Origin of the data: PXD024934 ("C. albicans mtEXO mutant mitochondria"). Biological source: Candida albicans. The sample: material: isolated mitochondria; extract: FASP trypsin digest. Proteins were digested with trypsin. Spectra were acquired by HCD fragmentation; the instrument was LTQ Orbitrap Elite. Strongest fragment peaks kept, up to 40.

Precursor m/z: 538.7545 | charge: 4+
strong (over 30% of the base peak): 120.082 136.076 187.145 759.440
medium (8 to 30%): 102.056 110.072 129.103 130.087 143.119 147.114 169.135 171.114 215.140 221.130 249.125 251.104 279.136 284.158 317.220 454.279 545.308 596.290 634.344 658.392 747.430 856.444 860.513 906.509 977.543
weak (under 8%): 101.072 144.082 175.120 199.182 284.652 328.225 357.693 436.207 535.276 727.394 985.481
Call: QC[+57.0215]KPVFEDYEEC[+57.0215]LHGLK - very likely
Elemental formula: C94H142N24O30S2
Precursor mass error: +5.7 ppm
Organism: Candida albicans
Observed mass: 2150.989 Da
Peak assignments: 101.07 is a1+, 102.06 is imm(E), 110.07 is imm(H), 120.08 is imm(F), 129.10 is y1-H2O+, 130.09 is y1-NH3+, 136.08 is imm(Y), 147.11 is y1+, 317.22 is y3+, 436.21 is b7-H2O++, 454.28 is y4+, 596.29 is b5-NH3+, 727.39 is y6+, 856.44 is y7+, 985.48 is y8+
Looks chimeric with: VAFTIEQIR [z=2] - 171.11 is b2+, 175.12 is y1+, 545.31 is y4+, 658.39 is y5+, 759.44 is y6+, 906.51 is y7+, 977.54 is y8+